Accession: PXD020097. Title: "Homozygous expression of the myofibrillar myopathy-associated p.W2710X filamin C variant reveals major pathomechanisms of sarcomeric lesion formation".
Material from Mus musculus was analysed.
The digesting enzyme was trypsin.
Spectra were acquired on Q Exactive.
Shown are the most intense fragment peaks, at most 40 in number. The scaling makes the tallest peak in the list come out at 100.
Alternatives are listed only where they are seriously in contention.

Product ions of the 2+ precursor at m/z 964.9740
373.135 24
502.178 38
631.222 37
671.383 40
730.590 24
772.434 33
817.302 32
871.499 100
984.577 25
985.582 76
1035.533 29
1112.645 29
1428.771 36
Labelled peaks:
671.38  y6
772.43  y7
871.50  y8
984.58  y9
1112.65  y10
373.14  b3
502.18  b4
631.22  b5
817.30  b6
Best hit: [Carbamidomethyl]-ADEEEWQIVTPQTGLR (moderate, 75%)